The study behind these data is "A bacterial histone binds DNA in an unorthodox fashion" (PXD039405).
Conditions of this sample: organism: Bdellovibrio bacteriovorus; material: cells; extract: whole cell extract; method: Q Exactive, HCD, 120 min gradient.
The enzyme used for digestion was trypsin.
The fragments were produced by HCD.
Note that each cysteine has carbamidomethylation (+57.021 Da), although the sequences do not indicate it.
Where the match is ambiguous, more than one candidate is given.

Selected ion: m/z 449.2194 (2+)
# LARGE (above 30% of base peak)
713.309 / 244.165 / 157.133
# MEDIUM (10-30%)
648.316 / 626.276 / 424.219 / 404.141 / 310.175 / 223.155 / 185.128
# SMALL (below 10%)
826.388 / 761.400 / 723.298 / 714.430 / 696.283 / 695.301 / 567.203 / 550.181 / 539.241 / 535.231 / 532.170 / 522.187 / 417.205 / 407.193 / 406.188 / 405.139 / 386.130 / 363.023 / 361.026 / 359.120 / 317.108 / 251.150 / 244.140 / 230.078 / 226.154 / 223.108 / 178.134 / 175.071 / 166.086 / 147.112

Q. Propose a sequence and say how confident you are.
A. ALSSDNYK
Match confidence: confident

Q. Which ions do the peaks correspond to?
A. 147.112 is y1 +K; 310.175 is y2 +Y; 424.219 is y3 +N; 539.241 is y4 +D; 626.276 is y5 +S; 713.309 is y6 +S; 826.388 is y7 +L; 185.128 is b2 +AL; 407.193 is y3-NH3; 695.301 is y6-H2O; 696.283 is y6-NH3; 157.133 is a2; 244.165 is a3; 175.071 is internal-SS; 230.078 is internal-DN; 317.108 is internal-SDN; 404.141 is internal-SSDN

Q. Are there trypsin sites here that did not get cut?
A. No site was missed.

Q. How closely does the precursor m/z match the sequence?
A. The computed m/z is 449.2193; the error is therefore +0.3 ppm.

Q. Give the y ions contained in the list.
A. y1, y2, y3, y4, y5, y6 and y7.